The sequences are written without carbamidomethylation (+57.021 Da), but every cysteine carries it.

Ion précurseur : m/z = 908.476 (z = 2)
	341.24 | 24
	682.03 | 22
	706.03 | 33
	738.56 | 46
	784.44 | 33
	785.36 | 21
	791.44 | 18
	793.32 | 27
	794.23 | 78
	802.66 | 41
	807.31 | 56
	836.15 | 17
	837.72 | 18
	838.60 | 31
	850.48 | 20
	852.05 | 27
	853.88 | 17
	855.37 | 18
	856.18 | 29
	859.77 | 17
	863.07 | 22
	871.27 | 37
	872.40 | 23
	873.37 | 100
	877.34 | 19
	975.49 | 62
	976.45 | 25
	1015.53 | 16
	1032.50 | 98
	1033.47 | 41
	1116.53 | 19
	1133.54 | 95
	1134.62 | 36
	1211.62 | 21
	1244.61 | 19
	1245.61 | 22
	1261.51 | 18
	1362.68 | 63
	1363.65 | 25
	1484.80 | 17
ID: LVQITQTGPSSKEDNAK (0.99)
Mods: none
Formula: C76H130N22O29
Calculated monoisotopic mass: 1814.9374 Da
Share of listed intensity explained: 56%
Backbone bonds with an ion: 10 of 16
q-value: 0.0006
Protein match: Protein lethal(2)essential for life (l(2)efl, P82147)
Residues: 164-180
Protein's organism: Drosophila melanogaster
Measured neutral mass: 1814.937 Da
Explained peaks: 791.44 (y7); 975.49 (y9); 1032.50 (y10); 1133.54 (y11); 1261.51 (y12); 1362.68 (y13); 682.03 (y13^2); 738.56 (y14^2); 802.66 (y15^2); 852.05 (y16^2); 341.24 (b3); 784.44 (b7); 1484.80 (b14); 1015.53 (y10-NH3); 1116.53 (y11-NH3); 1244.61 (y12-NH3); 785.36 (b7 iso1); 976.45 (y9 iso1); 1033.47 (y10 iso1); 1134.62 (y11 iso1); 1363.65 (y13 iso1)

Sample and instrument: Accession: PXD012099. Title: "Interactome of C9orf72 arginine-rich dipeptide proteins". Sample organism: Drosophila melanogaster. Recorded for this sample: material: brain (adult neurons); genotype: elavGS-driven polyPR (90-100 repeats) with GSTAP tag; treatment: bait: polyPR; extract: tandem affinity purification (GSTAP). The protease here was trypsin. The instrument in this experiment was LTQ Orbitrap Velos; ions were fragmented by CID. MS2 resolution: low (0.5 m/z tolerance).